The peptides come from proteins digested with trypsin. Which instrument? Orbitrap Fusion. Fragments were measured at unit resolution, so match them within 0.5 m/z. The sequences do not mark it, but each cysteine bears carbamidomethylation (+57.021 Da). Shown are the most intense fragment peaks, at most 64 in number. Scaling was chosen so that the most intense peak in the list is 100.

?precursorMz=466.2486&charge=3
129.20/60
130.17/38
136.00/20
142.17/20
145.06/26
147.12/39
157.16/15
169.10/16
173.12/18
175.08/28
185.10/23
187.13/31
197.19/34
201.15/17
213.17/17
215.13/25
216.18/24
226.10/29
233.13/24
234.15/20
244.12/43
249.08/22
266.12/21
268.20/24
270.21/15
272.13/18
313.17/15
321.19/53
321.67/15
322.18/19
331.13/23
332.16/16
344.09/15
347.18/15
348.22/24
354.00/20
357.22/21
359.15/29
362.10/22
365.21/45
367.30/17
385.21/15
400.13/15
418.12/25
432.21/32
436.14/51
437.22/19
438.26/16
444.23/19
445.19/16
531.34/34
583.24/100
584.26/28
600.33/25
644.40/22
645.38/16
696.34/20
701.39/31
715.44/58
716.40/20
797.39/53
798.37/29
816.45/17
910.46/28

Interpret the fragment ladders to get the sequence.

Since the precursor at m/z 466.2486 has charge 3+, its neutral mass is 1395.724 Da.

y series | from C-terminus | start H2O + H+ (19.018):
y1 147.12: +128.10 = K/Q
y2 234.15: +87.03 = S
y3 321.19: +87.04 = S
y4 436.14: +114.95 = D
y5 583.24: +147.10 = F
y6 696.34: +113.10 = L/I
y7 797.39: +101.05 = T
y8 910.46: +113.07 = L/I
Gap between the last y ion and the whole peptide (MH+): 486.27 = a gap that this step does not resolve

Start at 1.007 (a proton) and follow the b series from the N-terminus:
b2 145.06: +144.05 = possibly G + S (order not shown)
b3 244.12: +99.06 = V
b4 359.15: +115.03 = D
b6 600.33: +241.18 = possibly K/Q + L/I (order not shown)
b7 701.39: +101.06 = T

Joining the ladders at b 359.15 and y 910.46: 128.13 = K/Q

What the steps support is <gap 144.05>VD(K/Q)LTLFDSS(K/Q); they leave the rest open. Leu and Ile weigh the same, so both are written L.

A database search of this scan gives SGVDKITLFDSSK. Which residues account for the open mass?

144.05: SG, 144.053 by calculation
Peptide mass: 1395.725 Da (calculated).

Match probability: 99%
Identified fragments: {"b(2)": 145.06, "y(1)": 147.12, "b(3)-H2O": 226.10, "y(2)": 234.15, "b(3)": 244.12, "y(3)": 321.19, "a(4)": 331.13, "b(4)": 359.15, "y(4)": 436.14, "y(4) M+1": 437.22, "y(5)": 583.24, "y(5) M+1": 584.26, "b(6)": 600.33, "y(6)": 696.34, "b(7)": 701.39, "y(7)": 797.39, "y(7) M+1": 798.37, "y(8)": 910.46}